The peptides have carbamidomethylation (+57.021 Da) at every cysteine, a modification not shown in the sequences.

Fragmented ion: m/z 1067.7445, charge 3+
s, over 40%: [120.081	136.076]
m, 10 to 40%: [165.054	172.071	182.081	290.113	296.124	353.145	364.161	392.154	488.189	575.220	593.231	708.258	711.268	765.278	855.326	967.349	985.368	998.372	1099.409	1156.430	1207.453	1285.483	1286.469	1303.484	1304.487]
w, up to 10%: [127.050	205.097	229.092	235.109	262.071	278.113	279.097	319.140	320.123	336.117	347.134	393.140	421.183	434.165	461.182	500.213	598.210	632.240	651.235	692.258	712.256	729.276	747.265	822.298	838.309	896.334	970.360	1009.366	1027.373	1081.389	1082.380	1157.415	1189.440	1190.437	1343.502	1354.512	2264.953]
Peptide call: GGGGYGGSGDGYNGFGNDGSNFGGGGSYNDFGNY (99%)
Mods: none
Molecular formula: C136H173N39O53
Precursor error: +2.4 ppm
Share of listed intensity explained: 79%
Observed mass: 3200.212 Da
Residues whose order the peaks leave open: G6-S8, G9-D10, G16-N21, G23-Y28, N29-D30
Peak annotations: y1 +Y = 182.081, y2 +N = 296.124, y3 +G = 353.145, y4 +F = 500.213, y6 +ND = 729.276, y12 = 1207.453, y13 +F = 1354.512, b3 +GGG = 172.071, b4 +G = 229.092, b5 +Y = 392.154, b8 +GGS = 593.231, b10 +GD = 765.278, b11 +G = 822.298, b12 +Y = 985.368, b13 +N = 1099.409, b14 +G = 1156.430, b15 +F = 1303.484, y2-H2O = 278.113, y2-NH3 = 279.097, y3-NH3 = 336.117, y5-NH3 = 598.210, y6-H2O = 711.268, y6-NH3 = 712.256, y12-H2O = 1189.440, y12-NH3 = 1190.437, b7-H2O = 488.189, b8-H2O = 575.220, b9-H2O = 632.240, b10-H2O = 747.265, b12-H2O = 967.349, b13-H2O = 1081.389, b13-NH3 = 1082.380, b15-H2O = 1285.483, b15-NH3 = 1286.469, b16-NH3 = 1343.502, a5 = 364.161, internal GF = 205.097, internal NGF = 319.140, internal DFG = 320.123, internal YND = 393.140, internal FGND = 434.165, immonium F = 120.081, immonium Y = 136.076, b15 isotope = 1304.487

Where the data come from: Species of origin: Homo sapiens. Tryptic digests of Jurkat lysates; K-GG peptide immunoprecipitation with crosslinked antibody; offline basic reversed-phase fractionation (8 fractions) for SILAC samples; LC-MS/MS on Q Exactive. Sample conditions: extract: K-GG peptide immunoprecipitation; dose: 5 mg protein input. Fragmentation used: HCD.